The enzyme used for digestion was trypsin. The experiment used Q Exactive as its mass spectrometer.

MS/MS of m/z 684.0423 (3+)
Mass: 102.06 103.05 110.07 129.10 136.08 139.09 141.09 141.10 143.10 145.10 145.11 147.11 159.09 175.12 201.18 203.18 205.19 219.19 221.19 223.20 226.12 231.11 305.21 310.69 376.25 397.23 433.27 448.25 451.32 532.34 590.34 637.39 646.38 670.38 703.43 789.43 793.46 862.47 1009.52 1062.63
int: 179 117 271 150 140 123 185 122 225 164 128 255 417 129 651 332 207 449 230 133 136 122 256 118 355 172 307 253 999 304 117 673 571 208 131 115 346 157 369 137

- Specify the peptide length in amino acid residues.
  Residue count: 13.

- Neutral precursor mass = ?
  By the relation M = (m/z − 1.00728) × 3, M is 2049.105 Da.

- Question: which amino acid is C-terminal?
  Lysine, K.

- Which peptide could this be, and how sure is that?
  (itraq8)-AGVNFSEFTGVWK(itraq8)
Est. probability: 0.99

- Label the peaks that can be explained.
  102.06 (immonium E), 159.09 (immonium W), 305.21 (whole tag), 310.69 (y2-NH3++), 376.25 (b1), 433.27 (b2), 451.32 (y1), 532.34 (b3), 637.39 (y2), 646.38 (b4), 862.47 (b6-H2O), 1009.52 (b7)

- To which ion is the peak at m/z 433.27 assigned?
  Identity of m/z 433.27: b2 - the first 2 residues (AG), charge 1+.

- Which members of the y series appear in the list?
  y1 and y2.

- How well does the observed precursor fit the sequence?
  Theory gives m/z 684.0454; the error is then -4.6 ppm.